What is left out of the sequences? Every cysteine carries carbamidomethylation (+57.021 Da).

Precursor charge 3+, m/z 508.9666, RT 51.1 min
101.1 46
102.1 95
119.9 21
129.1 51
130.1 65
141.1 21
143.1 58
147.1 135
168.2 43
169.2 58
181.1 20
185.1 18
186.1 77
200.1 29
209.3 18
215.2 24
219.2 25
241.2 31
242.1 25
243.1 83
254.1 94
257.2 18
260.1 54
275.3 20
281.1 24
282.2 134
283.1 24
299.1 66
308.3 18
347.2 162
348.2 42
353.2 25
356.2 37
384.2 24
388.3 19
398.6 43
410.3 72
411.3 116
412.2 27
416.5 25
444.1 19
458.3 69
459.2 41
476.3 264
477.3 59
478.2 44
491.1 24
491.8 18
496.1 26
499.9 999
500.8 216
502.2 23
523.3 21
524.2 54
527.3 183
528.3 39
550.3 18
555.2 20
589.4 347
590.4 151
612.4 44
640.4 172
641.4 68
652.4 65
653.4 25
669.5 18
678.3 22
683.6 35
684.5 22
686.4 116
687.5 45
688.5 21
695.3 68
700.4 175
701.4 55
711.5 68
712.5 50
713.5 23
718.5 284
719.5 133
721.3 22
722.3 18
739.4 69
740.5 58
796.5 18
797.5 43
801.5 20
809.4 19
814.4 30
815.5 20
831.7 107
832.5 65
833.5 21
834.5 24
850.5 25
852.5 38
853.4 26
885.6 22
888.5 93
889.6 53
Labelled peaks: 147.1 y1, 388.3 y3, 686.4 y6, 814.4 y7, 885.6 y8, 499.9 y9²⁺, 527.3 b4, 640.4 b5, 711.5 b6, 356.2 b6²⁺, 130.1 y1-NH3, 347.2 b6-H2O²⁺, 411.3 b7-H2O²⁺, 528.3 b4+i, 641.4 b5+i, 687.5 y6+i, 815.5 y7+i
Assignment: RQLEIAQGQILQK
Reliability: 99%
Modifications: none
Elemental formula: C66H117N21O20
Intensity explained: 33%
Cleavages seen: 6 of 12
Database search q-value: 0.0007
From protein: Macoilin (MACO1, Q8N5G2)
Stretches of unproven order: R1-E4, G8-I10, L11-Q12

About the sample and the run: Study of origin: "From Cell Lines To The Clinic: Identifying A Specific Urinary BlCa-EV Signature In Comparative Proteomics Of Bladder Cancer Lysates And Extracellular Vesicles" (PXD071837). Biological source: Homo sapiens. The proteins had been digested by trypsin. Measured on Orbitrap Eclipse (HCD). Fragment m/z values are accurate only to about 0.5.